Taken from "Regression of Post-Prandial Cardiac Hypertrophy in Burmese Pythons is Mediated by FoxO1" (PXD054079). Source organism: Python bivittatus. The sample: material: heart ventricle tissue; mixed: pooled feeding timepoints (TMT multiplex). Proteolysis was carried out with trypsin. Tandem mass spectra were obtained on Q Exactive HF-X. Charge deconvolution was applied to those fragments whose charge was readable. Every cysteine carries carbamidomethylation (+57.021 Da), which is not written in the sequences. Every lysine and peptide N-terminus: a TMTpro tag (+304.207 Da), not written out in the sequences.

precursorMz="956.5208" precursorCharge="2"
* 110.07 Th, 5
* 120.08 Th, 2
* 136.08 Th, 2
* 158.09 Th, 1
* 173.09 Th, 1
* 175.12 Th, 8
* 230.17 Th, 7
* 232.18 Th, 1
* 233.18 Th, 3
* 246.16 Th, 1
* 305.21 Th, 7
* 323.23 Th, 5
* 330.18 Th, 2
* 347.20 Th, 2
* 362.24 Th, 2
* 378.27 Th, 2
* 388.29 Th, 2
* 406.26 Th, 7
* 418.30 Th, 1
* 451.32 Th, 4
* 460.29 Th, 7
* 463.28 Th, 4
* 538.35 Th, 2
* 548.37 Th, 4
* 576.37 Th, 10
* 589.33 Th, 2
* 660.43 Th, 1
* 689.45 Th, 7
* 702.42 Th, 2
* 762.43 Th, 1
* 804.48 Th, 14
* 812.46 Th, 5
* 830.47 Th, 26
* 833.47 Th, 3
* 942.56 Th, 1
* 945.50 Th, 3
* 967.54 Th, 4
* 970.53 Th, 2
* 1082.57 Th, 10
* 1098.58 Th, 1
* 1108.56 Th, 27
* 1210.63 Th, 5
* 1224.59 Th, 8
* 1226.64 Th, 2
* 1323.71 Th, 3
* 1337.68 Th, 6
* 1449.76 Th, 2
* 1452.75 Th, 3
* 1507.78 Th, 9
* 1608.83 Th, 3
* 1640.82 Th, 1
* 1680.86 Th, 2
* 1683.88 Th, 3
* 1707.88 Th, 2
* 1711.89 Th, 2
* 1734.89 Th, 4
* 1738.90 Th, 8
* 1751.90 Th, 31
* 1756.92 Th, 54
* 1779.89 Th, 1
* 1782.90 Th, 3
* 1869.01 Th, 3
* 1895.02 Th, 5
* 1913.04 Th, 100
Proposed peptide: TGLIDYDQLELTAR [high]
Mods: only the fixed ones
Theoretical neutral mass: 1911.0274 Da
Mass error: -0.2 ppm
Intensity explained: 37%
Bonds covered: 13 of 13
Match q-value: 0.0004
Source protein: Serine hydroxymethyltransferase (SHMT2, A0A9F2QUC1)
Location: 199-212
Organism: Python bivittatus
Fragment assignments:
175.12: y1
246.16: y2
347.20: y3
460.29: y4
589.33: y5
702.42: y6
830.47: y7
945.50: y8
1108.56: y9
1449.76: y12
406.26: b1
463.28: b2
576.37: b3
689.45: b4
804.48: b5
967.54: b6
1082.57: b7
1210.63: b8
1323.71: b9
1452.75: b10
158.09: y1-NH3
330.18: y3-NH3
812.46: y7-H2O
378.27: a1
548.37: a3
136.08: Y immonium
305.21: cleaved tag